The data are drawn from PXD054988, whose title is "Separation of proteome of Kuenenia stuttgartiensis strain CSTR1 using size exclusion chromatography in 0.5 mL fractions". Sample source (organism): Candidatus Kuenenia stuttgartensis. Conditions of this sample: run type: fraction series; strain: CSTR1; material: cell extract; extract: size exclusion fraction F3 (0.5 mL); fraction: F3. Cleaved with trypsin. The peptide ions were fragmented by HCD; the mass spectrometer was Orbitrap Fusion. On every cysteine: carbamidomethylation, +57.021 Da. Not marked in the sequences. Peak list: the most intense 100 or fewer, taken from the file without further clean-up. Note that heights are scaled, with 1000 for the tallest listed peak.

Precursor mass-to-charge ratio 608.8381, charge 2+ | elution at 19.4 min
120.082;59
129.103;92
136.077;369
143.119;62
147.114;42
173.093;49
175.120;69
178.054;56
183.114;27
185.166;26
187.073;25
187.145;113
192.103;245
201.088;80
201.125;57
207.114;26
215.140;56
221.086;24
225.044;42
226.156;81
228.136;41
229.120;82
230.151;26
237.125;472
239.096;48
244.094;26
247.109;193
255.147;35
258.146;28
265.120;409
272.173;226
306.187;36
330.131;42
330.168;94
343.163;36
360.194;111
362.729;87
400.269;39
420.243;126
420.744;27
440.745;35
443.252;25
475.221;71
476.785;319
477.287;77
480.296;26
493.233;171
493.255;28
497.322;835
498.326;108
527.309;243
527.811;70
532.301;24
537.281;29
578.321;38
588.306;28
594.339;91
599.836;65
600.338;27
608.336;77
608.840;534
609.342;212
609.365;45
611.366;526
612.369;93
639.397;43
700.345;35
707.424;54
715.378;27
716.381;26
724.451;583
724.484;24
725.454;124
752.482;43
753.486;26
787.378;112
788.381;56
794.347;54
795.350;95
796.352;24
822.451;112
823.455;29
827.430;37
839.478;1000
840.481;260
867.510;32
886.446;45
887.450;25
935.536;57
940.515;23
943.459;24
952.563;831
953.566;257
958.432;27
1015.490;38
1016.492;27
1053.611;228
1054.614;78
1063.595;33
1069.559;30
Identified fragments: 175.120 [y1]; 272.173 [y2]; 400.269 [y3]; 497.322 [y4]; 611.366 [y5]; 306.187 [y5(2+)]; 724.451 [y6]; 362.729 [y6(2+)]; 839.478 [y7]; 420.243 [y7(2+)]; 952.563 [y8]; 476.785 [y8(2+)]; 1053.611 [y9]; 527.309 [y9(2+)]; 265.120 [b2]; 493.233 [b4]; 255.147 [y2-NH3]; 480.296 [y4-NH3]; 594.339 [y5-NH3]; 707.424 [y6-NH3]; 822.451 [y7-NH3]; 935.536 [y8-NH3]; 247.109 [b2-H2O]; 360.194 [b3-H2O]; 475.221 [b4-H2O]; 588.306 [b5-H2O]; 237.125 [a2]; 599.836 [parent-H2O(2+)]; 608.840 [parent(2+)]; 187.145 [int TI-CO]; 201.125 [int ID-CO]; 215.140 [int TI]; 226.156 [int PK]; 228.136 [int LN]; 229.120 [int ID]; 330.168 [int TID]; 343.163 [int DLN]; 443.252 [int TIDL]; 136.077 [imm. Y]; 420.744 [y7(2+) iso1]; 477.287 [y8(2+) iso1]; 498.326 [y4 iso1]; 527.811 [y9(2+) iso1]; 600.338 [parent-H2O(2+) iso1]; 609.342 [parent(2+) iso1]; 612.369 [y5 iso1]; 725.454 [y6 iso1]; 823.455 [y7-NH3 iso1]; 840.481 [y7 iso1]; 953.566 [y8 iso1]; 1054.614 [y9 iso1]
First choice: YTIDLNPKPR
Conf.: 0.99
Other candidates: none
Mods: none | Precursor error: +0.4 ppm | Intensity explained: 82% | Bonds covered: 9 of 9 | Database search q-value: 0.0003 | Peptide ends: one end was not made by the enzyme